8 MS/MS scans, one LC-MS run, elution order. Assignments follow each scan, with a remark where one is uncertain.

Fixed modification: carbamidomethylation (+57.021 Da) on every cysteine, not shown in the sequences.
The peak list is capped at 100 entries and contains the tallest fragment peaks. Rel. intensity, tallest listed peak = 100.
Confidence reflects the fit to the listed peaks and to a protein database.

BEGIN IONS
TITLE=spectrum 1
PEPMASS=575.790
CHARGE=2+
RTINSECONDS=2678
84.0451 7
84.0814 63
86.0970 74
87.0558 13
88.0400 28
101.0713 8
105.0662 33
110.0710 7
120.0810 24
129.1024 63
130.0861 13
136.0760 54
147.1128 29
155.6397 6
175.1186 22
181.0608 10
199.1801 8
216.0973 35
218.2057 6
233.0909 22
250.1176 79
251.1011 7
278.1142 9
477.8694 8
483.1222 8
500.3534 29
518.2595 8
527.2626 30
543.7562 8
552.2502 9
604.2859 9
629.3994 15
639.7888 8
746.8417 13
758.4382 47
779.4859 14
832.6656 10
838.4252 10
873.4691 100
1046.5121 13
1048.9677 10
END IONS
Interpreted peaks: 873.4691 (y(7)+) | 250.1176 (a(2)+) | 86.0970 (L/I immonium) | 136.0760 (Y immonium) | 758.4382 (y(6)+) | 500.3534 (y(4)+) | 88.0400 (D immonium) | 175.1186 (y(1)+) | 629.3994 (y(5)+) | 87.0558 (a(1)+) | 278.1142 (b(2)+) | 84.0451 (E-H2O immonium)
Ranked matches:
1) NYDEEVLIR (99%)
Matched intensity: 49% | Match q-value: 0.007

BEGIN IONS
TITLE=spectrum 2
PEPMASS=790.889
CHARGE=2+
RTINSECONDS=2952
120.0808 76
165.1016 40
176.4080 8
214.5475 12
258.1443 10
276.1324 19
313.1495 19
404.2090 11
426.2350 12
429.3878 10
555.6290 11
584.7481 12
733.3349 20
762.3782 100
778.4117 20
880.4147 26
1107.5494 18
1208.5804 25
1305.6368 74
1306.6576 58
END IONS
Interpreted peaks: 120.0808 (F immonium) | 1305.6368 (b(11)+) | 880.4147 (y(7)+) | 1208.5804 (y(10)+) | 733.3349 (y(6)+) | 276.1324 (b(2)+) | 313.1495 (internal PTN) | 1107.5494 (y(9)+) | 426.2350 (internal PTNI) | 404.2090 (y(3)+) | 258.1443 (y(2)-H2O+)
Ranked matches:
1) FQPTNIFNSQQEK (99%)
Matched intensity: 53% | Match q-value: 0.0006

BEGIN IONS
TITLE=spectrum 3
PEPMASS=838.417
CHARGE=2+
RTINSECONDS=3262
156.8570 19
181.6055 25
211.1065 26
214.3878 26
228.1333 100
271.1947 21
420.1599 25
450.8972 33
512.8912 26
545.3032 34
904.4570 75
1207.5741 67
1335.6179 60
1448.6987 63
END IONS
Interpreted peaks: 228.1333 (b(2)+) | 904.4570 (y(7)+) | 1207.5741 (y(10)+) | 1448.6987 (y(12)+) | 1335.6179 (y(11)+) | 545.3032 (y(4)+) | 211.1065 (b(2)-NH3+)
Ranked matches:
1) VQLQSDTPFDQEIR (90%)
Matched intensity: 71% | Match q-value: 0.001

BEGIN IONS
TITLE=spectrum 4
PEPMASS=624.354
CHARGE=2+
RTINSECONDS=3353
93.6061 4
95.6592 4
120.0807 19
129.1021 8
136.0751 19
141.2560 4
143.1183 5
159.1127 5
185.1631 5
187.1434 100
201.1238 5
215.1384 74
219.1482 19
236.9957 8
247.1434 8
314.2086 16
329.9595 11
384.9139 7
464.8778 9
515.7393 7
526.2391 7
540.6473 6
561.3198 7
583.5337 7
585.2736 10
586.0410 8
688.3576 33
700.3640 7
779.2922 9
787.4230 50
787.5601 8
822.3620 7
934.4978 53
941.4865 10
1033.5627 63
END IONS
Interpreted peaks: 187.1434 (a(2)+) | 215.1384 (b(2)+) | 1033.5627 (y(9)+) | 934.4978 (y(8)+) | 787.4230 (y(7)+) | 688.3576 (y(6)+) | 219.1482 (internal VF-CO) | 120.0807 (F immonium) | 314.2086 (b(3)+) | 247.1434 (internal VF) | 129.1021 (y(1)-H2O+)
Ranked matches:
1) TIVFVDANQLK (90%)
Matched intensity: 71% | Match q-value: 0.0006

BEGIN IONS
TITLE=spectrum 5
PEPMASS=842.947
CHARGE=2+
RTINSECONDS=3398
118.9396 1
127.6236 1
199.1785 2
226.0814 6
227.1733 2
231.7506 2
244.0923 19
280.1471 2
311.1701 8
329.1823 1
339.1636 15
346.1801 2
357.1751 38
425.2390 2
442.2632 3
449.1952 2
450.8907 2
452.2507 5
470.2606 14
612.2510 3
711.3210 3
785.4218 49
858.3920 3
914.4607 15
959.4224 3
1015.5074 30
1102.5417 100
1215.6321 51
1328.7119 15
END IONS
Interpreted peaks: 1102.5417 (y(10)+) | 1215.6321 (y(11)+) | 785.4218 (y(7)+) | 357.1751 (b(3)+) | 1015.5074 (y(9)+) | 244.0923 (b(2)+) | 1328.7119 (y(12)+) | 339.1636 (b(3)-H2O+) | 914.4607 (y(8)+) | 470.2606 (b(4)+) | 226.0814 (b(2)-H2O+) | 452.2507 (b(4)-H2O+) | 442.2632 (a(4)+) | 227.1733 (internal LL) | 346.1801 (y(3)+) | 199.1785 (internal LL-CO) | 329.1823 (a(3)+)
Ranked matches:
1) ENLLISTEPTQLGNR (99%)
Matched intensity: 92% | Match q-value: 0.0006

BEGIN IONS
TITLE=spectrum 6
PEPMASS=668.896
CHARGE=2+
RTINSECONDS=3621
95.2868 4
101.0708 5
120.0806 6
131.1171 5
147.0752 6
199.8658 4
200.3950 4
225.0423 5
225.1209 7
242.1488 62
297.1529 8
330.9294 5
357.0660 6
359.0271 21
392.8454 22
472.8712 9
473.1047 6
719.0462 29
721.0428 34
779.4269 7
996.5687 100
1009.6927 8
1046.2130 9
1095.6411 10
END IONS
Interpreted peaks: 996.5687 (y(9)+) | 242.1488 (b(2)+) | 1095.6411 (y(10)+) | 225.1209 (b(2)-NH3+) | 101.0708 (Q immonium)
Ranked matches:
1) LQVPVDQIISPK (60%)

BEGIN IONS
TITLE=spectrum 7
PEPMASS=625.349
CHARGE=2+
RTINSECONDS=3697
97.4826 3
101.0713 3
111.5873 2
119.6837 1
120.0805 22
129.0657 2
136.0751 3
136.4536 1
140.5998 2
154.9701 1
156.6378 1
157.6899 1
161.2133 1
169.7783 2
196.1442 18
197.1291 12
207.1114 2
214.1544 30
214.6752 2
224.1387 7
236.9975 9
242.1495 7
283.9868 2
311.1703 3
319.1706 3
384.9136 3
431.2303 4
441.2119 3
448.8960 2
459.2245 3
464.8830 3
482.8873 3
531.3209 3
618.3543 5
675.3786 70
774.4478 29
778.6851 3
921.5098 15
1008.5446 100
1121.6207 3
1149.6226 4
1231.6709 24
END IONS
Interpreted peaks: 1008.5446 (y(10)+) | 675.3786 (y(7)+) | 214.1544 (a(2)+) | 774.4478 (y(8)+) | 120.0805 (F immonium) | 921.5098 (y(9)+) | 242.1495 (b(2)+) | 224.1387 (b(2)-H2O+) | 618.3543 (y(6)+) | 311.1703 (b(3)-H2O+) | 1121.6207 (y(11)+) | 319.1706 (y(3)+) | 531.3209 (y(5)+) | 459.2245 (b(4)-NH3+) | 101.0713 (a(1)+)
Ranked matches:
1) QISFVGSLVGSR (99%)
Matched intensity: 73% | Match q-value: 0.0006

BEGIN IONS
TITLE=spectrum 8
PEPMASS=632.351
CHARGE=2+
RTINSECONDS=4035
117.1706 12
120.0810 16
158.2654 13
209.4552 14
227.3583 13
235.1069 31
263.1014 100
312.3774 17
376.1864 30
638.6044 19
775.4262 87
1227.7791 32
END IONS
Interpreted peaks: 263.1014 (b(2)+) | 775.4262 (y(9)+) | 235.1069 (a(2)+) | 376.1864 (b(3)+) | 120.0810 (F immonium)
Ranked matches:
1) DFLIGGVSAAVSK (90%)
Matched intensity: 69% | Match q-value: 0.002

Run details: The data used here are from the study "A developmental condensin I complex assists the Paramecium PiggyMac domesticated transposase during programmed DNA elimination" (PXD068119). The sample originates from Paramecium tetraurelia. The study asks how the Paramecium PiggyMac (Pgm) domesticated transposase and its PgmL partners are targeted during programmed DNA elimination. Proximity labelling proteomes of Pgm and PgmL4a revealed condensin I subunits, and immunoprecipitations of a developmental condensin tested its physical links to the cleavage machinery. Digested with trypsin. Measurements were performed with timsTOF Pro 2 as the instrument.